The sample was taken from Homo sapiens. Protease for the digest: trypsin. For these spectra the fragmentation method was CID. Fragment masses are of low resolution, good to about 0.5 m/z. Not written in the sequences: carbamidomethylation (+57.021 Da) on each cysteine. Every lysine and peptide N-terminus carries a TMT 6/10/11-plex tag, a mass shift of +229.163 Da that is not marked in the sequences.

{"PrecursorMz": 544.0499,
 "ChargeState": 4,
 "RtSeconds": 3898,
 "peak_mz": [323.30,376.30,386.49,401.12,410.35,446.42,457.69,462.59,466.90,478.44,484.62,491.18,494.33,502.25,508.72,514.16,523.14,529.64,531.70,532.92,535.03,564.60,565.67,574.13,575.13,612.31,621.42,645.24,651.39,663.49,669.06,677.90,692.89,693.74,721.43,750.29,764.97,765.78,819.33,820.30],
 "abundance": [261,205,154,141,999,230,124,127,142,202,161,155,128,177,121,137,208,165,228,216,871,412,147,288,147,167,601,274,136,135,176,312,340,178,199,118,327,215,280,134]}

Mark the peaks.
y(7)++ (410.35) | b(10)++ (621.42) | b(9)++ (564.60) | y(12)++ (692.89) | y(14)++ (764.97) | b(11)++ (677.90) | b(3) (574.13) | y(7) (819.33) | b(4) (645.24) | y(9)++ (523.14) | y(13)++ (721.43) | y(8)++ (466.90) | y(5) (651.39) | y(7) isotope (820.30)

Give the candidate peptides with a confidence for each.
1. TQDASGPELILPASIEFR, probability 0.99

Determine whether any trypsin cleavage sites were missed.
Missed cleavages: none.

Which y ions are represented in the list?
y5, y7, y8, y9, y12, y13 and y14.

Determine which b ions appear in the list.
b3, b4, b9, b10 and b11.

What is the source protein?
Afadin (AFDN, P55196), residues 591 to 608.